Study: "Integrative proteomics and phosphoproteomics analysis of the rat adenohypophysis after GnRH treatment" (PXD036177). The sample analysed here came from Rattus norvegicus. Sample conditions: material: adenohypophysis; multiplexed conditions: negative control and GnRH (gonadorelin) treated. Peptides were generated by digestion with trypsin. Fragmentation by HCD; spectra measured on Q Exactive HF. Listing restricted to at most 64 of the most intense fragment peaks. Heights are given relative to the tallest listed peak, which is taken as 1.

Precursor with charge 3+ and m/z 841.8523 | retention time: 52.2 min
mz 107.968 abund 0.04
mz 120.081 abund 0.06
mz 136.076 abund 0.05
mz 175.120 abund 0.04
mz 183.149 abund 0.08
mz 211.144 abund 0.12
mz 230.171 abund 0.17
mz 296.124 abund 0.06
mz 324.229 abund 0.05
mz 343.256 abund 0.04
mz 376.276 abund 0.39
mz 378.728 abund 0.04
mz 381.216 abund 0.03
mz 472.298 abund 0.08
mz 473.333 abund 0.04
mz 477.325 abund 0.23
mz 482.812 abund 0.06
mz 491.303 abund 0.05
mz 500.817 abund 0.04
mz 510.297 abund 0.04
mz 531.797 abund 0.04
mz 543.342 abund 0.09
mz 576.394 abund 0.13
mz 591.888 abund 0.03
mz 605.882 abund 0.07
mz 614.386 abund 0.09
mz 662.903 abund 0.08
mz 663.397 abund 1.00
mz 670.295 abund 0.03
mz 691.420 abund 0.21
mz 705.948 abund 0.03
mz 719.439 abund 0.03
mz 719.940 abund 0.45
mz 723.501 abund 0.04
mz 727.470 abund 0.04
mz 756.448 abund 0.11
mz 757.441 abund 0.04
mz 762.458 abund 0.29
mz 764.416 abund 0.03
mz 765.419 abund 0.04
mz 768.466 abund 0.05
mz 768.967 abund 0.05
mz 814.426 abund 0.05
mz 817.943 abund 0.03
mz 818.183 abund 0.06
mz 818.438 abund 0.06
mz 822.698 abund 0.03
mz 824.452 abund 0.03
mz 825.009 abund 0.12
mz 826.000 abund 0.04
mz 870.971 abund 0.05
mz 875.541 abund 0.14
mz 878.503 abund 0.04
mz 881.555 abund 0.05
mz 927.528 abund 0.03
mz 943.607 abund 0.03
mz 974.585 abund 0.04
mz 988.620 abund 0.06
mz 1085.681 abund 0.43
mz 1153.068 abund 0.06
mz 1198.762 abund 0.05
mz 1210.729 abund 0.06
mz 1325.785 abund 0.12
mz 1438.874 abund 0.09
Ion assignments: 663.397 [b9++], 719.940 [b10++], 1085.681 [y8], 376.276 [y1], 762.458 [y5], 477.325 [y2], 691.420 [y4], 230.171 [tag ion], 875.541 [y6], 576.394 [y3], 211.144 [internal-PL], 825.009 [b12++], 1325.785 [b9], 1438.874 [b10], 543.342 [y8++], 183.149 [internal-PL-CO], 472.298 [b5++], 605.882 [b8++], 988.620 [y7], 324.229 [internal-IPL], 768.967 [b11++ isotope], 881.555 [b13++], 1198.762 [y9], 768.466 [b11++], 500.817 [b6++], 974.585 [b15++], 510.297 [internal-PLLAD], 943.607 [b5]
Candidate sequences:
* (+229.16)-K(+229.16)EGGLGPLN(+0.98)IPLLADVTK(+229.16) - almost certain, 99%
PTMs: a TMT 6/10/11-plex tag on the N-terminus, a TMT 6/10/11-plex tag on K1, deamidation on N9 and a TMT 6/10/11-plex tag on K18; Formula: C107[13C]12H202N23[15N]3O32; Calculated mass: 2522.5292 Da; Precursor error: +2.3 ppm; Order not fixed by the main ion series: K1-L5, P7-L8